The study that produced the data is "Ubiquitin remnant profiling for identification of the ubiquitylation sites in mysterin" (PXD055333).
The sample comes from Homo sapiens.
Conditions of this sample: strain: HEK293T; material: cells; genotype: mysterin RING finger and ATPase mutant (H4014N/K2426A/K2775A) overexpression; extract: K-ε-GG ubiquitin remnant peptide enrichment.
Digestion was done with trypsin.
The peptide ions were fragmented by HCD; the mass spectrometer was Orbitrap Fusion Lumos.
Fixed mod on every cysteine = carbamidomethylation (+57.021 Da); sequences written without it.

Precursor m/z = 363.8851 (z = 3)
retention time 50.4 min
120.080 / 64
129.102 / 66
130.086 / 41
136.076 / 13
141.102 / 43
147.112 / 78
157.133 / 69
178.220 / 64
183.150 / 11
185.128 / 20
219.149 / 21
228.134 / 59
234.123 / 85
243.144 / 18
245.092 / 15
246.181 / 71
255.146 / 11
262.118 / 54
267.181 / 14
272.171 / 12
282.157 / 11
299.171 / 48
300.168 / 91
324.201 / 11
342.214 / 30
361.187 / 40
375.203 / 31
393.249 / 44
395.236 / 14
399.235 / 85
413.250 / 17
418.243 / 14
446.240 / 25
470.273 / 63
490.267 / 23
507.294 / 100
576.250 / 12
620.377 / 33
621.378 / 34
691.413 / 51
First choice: K[GG]GVAINFVK (confident)
Mods: a diglycine remnant of ubiquitin on K1
Elemental formula: C50H84N14O13
Explained intensity: 79%
Bond coverage: 7 of 8
Source protein: Eukaryotic initiation factor 4A-III (EIF4A3, P38919)
Neutral mass: 1088.633 Da
Order not shown by the fragments: K1-G2
Marked peaks:
  507.294 y4
  300.168 b2
  399.235 b3
  234.123 internal NF-CO
  147.112 y1
  246.181 y2
  157.133 internal AI-CO
  129.102 y1-H2O
  120.080 imm. F
  470.273 b4
  228.134 internal IN
  262.118 internal NF
  691.413 y6
  299.171 internal AIN
  393.249 y3
  130.086 y1-NH3
  361.187 internal NFV
  620.377 y5
  375.203 internal INF
  446.240 internal AINF
  490.267 y4-NH3
  185.128 internal AI
  272.171 a2
  282.157 b2-H2O